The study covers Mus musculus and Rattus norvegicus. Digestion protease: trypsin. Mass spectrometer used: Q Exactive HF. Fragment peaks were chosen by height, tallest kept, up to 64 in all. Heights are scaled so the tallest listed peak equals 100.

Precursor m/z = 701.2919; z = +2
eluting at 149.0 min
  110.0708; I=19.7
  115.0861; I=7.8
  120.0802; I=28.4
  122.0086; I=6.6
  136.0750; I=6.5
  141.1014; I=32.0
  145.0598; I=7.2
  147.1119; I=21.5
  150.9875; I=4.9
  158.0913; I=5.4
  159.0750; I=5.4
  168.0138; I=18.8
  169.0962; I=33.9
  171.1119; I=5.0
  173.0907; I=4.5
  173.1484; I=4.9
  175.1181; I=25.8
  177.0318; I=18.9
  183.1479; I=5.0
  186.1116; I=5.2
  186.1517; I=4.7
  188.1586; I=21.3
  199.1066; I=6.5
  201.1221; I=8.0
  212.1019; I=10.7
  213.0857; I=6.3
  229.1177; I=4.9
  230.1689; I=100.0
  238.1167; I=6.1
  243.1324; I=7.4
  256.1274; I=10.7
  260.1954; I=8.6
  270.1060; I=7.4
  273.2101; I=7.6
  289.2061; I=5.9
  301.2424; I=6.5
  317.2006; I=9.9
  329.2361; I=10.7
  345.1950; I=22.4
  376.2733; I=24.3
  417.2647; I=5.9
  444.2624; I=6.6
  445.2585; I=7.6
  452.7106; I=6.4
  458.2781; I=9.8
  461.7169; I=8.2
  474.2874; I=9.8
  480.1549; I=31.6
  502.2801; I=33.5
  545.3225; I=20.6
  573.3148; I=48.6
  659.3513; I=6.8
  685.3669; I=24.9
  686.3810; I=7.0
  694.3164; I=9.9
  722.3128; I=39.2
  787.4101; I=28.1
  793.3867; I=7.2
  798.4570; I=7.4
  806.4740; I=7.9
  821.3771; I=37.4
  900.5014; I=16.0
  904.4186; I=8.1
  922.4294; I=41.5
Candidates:
#1 (+229.16)-SQGAC(+45.99)VTPASGC(+45.99) (confident)
PTMs: a TMT 6/10/11-plex tag on the N-terminus, methylthio (MMTS) blocking on C5 and methylthio (MMTS) blocking on C12
Error: -4.8 ppm
Intensity explained: 46%
Bond coverage: 8 of 11
Neutral mass: 1400.569 Da
Order not shown by the fragments: P8-G11
Fragment annotation: 168.0138 is y1 | 480.1549 is y5 | 317.2006 is b1 | 445.2585 is b2 | 502.2801 is b3 | 573.3148 is b4 | 722.3128 is b5 | 821.3771 is b6 | 922.4294 is b7 | 904.4186 is b7-H2O | 289.2061 is a1 | 417.2647 is a2 | 474.2874 is a3 | 545.3225 is a4 | 694.3164 is a5 | 793.3867 is a6 | 238.1167 is internal PAS-H2O | 256.1274 is internal PAS | 230.1689 is whole tag